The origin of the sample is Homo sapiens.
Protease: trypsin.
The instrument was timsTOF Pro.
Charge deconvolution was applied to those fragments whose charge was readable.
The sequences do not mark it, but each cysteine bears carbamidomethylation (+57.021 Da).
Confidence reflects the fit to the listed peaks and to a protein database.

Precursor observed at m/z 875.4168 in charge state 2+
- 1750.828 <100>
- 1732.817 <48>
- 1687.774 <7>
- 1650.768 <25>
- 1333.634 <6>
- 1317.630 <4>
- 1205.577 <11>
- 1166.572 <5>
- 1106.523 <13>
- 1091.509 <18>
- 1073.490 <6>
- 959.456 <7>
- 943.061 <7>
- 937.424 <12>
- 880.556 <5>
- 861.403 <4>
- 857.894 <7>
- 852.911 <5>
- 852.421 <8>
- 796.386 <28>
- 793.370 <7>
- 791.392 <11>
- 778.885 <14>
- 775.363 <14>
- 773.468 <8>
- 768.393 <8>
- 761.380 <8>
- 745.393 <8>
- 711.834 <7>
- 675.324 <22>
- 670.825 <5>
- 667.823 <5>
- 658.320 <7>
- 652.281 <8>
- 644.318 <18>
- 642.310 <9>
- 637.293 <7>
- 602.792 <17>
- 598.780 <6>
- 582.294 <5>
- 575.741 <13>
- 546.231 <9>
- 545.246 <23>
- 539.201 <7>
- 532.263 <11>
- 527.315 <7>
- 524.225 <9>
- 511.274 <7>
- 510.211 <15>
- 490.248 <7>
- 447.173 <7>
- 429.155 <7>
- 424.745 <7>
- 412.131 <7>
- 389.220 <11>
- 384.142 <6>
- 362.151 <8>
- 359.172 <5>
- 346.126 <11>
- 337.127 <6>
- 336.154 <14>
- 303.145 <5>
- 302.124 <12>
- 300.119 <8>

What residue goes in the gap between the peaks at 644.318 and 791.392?
The interval measures 147.074 and matches phenylalanine (F), residue mass 147.068.

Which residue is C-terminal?
That is phenylalanine (F).

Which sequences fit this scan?
1. VTSEELHYFVQNHF, 99%

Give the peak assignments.
mz,ion
303.15,y2+
346.13,int SEE
447.17,int TSEE
545.25,y4+
546.23,b5+
602.79,y9++
644.32,y5+
658.32,b11-H2O++
768.39,a7+
775.36,y12++
791.39,y6+
796.39,b7+
937.42,y7-NH3+
959.46,b8+
1091.51,y8+
1106.52,b9+
1205.58,b10+
1333.63,b11+
1650.77,y13+

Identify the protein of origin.
Cytochrome b-c1 complex subunit 2, mitochondrial (UQCRC2, P22695), residues 200 to 213.